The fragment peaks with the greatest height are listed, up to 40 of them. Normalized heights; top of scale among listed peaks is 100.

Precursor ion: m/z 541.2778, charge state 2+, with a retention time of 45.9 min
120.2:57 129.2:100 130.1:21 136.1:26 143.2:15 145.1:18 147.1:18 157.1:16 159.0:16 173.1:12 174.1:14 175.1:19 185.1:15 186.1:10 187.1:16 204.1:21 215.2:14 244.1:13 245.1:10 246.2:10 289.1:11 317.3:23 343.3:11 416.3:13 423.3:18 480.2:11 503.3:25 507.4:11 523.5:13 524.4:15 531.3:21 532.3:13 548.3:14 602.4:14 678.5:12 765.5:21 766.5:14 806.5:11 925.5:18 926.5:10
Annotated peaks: 129.2 is a1 | 136.1 is Imm-Y | 147.1 is y1 | 157.1 is b1 | 159.0 is Imm-W | 187.1 is y2-NH3 | 204.1 is y2 | 289.1 is a2 | 317.3 is y3 | 480.2 is b3 | 503.3 is y4 | 602.4 is y5 | 765.5 is y6 | 766.5 is y6 isotope | 925.5 is y7 | 926.5 is y7 isotope
Peptide call: [+57.0215]-VC[+57.0215]YVWLGK
Estimated probability: 0.90
Other possibilities: none found
Formula: C51H76N12O12S
Precursor error: -1.5 ppm
Matched intensity: 49%
Bond coverage: 7 of 7
Organism: Exaiptasia diaphana

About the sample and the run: This sample is of Exaiptasia diaphana origin. Experimental condition: material: host tissue fraction (symbionts removed). Digestion protease: trypsin. The fragmentation method was HCD, and the measurements were made on Orbitrap Fusion Lumos. Fragment m/z values are accurate only to about 0.5.